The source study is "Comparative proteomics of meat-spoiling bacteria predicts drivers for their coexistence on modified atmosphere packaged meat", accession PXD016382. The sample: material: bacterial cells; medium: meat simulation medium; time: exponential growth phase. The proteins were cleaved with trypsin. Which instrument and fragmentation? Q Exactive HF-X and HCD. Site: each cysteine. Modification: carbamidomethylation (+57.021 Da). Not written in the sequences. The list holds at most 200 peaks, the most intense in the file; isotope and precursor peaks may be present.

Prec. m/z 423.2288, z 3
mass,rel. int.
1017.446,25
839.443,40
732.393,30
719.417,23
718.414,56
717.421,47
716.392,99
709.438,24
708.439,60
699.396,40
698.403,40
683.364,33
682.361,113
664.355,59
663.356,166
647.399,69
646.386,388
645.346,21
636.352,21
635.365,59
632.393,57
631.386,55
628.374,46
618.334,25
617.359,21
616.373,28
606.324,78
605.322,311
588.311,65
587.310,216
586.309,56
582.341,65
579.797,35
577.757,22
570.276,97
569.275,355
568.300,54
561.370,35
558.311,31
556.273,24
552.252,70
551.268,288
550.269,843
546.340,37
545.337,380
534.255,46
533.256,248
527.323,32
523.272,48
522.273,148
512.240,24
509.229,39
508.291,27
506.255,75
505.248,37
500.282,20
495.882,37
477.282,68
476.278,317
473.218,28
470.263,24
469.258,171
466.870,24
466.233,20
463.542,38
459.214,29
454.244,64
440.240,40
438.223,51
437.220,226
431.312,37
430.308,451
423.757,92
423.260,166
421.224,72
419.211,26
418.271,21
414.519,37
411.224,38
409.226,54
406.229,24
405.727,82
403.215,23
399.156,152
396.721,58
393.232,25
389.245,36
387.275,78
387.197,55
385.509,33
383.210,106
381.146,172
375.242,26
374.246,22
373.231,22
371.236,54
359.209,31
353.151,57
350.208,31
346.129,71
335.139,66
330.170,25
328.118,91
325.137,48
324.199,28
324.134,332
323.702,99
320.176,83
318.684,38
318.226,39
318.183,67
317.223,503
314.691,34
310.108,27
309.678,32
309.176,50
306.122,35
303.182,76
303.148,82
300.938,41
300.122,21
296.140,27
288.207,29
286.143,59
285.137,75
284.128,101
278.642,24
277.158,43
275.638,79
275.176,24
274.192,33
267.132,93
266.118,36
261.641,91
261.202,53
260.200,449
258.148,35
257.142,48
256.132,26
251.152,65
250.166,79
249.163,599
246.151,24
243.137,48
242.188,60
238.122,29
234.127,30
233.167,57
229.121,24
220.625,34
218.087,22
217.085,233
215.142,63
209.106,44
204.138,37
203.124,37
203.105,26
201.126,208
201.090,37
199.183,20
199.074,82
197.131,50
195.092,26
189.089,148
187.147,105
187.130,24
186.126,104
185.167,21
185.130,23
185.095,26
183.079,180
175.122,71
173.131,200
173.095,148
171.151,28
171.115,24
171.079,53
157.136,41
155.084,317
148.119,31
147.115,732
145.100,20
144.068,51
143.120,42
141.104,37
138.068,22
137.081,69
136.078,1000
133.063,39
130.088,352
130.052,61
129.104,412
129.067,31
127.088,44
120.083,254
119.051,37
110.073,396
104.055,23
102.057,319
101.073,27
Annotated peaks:
  102.06 Imm-E
  129.10 y1-H2O
  130.09 y1-NH3
  136.08 Imm-Y
  137.08 Imm-Y 13C
  147.12 y1
  148.12 y1 13C
  242.19 y2-H2O
  260.20 y2
  261.20 y2 13C
  275.64 b4^2+
  303.15 b2-NH3
  320.18 b2
  328.12 int(ESE-H2O)
  330.17 int(IES)
  346.13 int(ESE)
  371.24 y3-H2O
  389.25 y3
  393.23 a3
  403.22 b3-H2O
  421.22 b3
  459.21 int(EIES)
  476.28 y4
  477.28 y4 13C
  522.27 a4
  523.27 a4 13C
  550.27 b4
  551.27 b4 13C
  587.31 y5-H2O
  588.31 y5-H2O 13C
  605.32 y5
  606.32 y5 13C
  645.35 b5-H2O
  663.36 b5
  664.36 b5 13C
  718.41 y6
  719.42 y6 13C
First choice: YRTEIESELK 0.99
Molecular formula: C55H90N14O20
Matched intensity: 35%
Backbone bonds with an ion: 8 of 9
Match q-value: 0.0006
From protein: Ribonuclease Y (rny, A0AAW9JNU4)
Position in protein: 67-76
Protein's organism: Carnobacterium maltaromaticum
Residues whose order the peaks leave open: Y1-R2
Probably mixed in: YIDAHLN [z=2] - y1 133.06, b2 277.16, y3 383.21, y4 454.24, y5 569.28, y6 682.36